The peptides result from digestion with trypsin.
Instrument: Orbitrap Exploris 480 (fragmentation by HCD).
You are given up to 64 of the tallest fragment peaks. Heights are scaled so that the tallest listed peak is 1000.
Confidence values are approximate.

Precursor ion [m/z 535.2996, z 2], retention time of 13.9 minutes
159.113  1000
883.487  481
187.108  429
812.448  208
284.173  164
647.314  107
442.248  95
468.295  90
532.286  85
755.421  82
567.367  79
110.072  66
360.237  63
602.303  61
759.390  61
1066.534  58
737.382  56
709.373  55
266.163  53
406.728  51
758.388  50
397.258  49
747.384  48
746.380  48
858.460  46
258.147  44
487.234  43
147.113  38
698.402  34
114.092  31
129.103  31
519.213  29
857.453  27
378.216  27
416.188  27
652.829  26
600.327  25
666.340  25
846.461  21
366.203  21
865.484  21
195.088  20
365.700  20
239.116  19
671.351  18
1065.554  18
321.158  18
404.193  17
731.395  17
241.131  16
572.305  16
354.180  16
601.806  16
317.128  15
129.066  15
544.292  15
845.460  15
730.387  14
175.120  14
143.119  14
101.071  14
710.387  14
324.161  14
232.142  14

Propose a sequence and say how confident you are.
{"SVAGGMVAIHK": "almost certain"}

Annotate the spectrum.
mz,ion
147.113,y1
284.173,y2
397.258,y3
468.295,y4
567.367,y5
698.402,y6
755.421,y7
378.216,y7++
812.448,y8
406.728,y8++
883.487,y9
442.248,y9++
187.108,b2
258.147,b3
602.303,b7
129.103,y1-H2O
266.163,y2-H2O
354.180,b5-H2O
159.113,a2
101.071,int(AG-CO)
129.066,int(AG)
317.128,int(AGGM)
110.072,immonium H
Further peaks fit a co-eluting peptide: SVLTHGYVVDGDGRK (3+), giving y3 360.237, y5 532.286, y6 647.314, y7 746.380, b7 758.388, b8 857.453